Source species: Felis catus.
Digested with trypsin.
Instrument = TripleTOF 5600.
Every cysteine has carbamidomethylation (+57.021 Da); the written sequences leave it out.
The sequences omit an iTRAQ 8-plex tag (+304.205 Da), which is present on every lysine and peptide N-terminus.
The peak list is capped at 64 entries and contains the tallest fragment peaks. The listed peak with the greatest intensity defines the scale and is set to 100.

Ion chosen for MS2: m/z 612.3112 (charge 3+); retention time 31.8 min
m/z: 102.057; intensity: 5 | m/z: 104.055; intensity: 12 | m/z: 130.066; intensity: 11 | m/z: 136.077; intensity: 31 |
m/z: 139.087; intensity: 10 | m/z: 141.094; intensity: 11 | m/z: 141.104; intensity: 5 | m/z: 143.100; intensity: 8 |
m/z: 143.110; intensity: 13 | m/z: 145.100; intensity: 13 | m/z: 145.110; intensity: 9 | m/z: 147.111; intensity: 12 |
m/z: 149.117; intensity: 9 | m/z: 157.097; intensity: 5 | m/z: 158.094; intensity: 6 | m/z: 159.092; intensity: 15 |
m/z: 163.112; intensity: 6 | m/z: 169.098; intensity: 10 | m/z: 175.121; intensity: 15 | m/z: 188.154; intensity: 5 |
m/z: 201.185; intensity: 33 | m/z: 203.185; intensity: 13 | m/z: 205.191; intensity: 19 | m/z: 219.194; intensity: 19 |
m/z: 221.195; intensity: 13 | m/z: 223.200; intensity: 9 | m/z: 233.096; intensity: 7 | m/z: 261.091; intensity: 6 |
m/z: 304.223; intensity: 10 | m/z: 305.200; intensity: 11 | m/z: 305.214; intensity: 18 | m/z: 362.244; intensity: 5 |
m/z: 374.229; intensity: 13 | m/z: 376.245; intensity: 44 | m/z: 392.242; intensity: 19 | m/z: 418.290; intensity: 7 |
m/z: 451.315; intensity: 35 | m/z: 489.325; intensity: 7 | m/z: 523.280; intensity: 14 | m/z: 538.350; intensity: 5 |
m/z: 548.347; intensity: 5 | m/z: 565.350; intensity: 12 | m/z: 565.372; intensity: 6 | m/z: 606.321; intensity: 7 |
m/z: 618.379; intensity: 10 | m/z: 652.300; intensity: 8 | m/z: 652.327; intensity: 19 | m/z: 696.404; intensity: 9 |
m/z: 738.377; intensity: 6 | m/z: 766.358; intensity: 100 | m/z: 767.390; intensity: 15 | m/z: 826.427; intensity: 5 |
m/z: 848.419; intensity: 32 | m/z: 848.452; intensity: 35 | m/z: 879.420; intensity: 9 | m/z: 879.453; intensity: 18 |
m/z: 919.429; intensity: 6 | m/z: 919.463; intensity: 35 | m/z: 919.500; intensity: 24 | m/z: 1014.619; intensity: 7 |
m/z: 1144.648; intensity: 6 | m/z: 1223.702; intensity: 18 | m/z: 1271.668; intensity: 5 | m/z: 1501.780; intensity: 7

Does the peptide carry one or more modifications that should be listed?
No, nothing to report.

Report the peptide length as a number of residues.
Its length is 10 residues.

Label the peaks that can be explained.
766.358 b4+ | 451.315 y1+ | 392.242 b1+ | 652.327 b3+ | 305.214 whole tag | 879.453 b5+ | 523.280 b2+ | 104.055 Imm-M | 696.404 y3+ | 606.321 precursor-H2O+++ | 738.377 a4+ | 565.372 y2+

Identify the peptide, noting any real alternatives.
1. SMENIMEMNK 0.99

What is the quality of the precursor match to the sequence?
That is an error of -7.1 ppm, since the calculated m/z is 612.3156.

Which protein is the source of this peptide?
Disks large homolog 1 (DLG1, A0ABI7X870), residues 869 to 878.